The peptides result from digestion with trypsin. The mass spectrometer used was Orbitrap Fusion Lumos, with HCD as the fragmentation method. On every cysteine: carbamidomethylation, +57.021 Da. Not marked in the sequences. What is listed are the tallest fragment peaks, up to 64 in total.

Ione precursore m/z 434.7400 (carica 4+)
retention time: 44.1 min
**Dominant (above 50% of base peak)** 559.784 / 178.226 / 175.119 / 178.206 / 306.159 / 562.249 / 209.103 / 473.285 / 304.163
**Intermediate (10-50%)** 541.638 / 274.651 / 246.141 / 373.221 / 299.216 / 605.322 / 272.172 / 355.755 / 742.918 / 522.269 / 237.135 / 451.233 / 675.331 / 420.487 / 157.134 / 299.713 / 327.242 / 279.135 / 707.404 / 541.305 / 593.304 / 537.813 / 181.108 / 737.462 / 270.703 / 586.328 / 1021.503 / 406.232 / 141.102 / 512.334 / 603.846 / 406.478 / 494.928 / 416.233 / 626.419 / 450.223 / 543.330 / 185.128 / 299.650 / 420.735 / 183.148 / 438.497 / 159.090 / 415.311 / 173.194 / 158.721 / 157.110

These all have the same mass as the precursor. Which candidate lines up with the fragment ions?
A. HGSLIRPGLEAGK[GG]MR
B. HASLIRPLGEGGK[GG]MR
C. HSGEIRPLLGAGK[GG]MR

Best fit: B
Series b and y, matched ions: 4 for A, 6 for B and 4 for C.

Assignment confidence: 99%
Interpreted peaks:
175.119 → y1
306.159 → y2
209.103 → b2
473.285 → b9++
274.651 → y3++
605.322 → y4
181.108 → a2
157.110 → y1-H2O